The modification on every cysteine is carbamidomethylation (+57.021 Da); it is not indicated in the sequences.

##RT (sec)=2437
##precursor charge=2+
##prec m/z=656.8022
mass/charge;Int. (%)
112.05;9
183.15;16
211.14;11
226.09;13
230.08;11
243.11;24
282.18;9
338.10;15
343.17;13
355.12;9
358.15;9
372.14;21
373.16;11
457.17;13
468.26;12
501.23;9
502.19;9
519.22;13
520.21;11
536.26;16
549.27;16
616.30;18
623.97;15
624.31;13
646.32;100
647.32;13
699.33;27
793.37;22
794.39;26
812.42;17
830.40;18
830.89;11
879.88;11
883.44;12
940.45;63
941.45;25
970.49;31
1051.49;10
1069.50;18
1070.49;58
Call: NQEFFPGTTDR with an M+1 precursor
Assignment confidence: fairly high, 90%
Elemental formula: C57H82N16O20; Calculated mass: 1310.5891 Da; Share of listed intensity explained: 45%; Observed mass: 1311.590 Da (M+1 peak)
Assignments: 549.27 y5; 646.32 y6; 793.37 y7; 940.45 y8; 1069.50 y9; 243.11 b2; 372.14 b3; 519.22 b4; 1051.49 y9-H2O; 226.09 b2-NH3; 355.12 b3-NH3; 501.23 b4-H2O; 502.19 b4-NH3; 941.45 y8 iso1

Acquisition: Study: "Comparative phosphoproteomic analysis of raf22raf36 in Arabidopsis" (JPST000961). The sample was prepared from Arabidopsis thaliana. Enzyme used for proteolysis: trypsin. Measurements were performed with TripleTOF 5600 as the instrument. The fragment scans are low resolution (about ±0.5 m/z).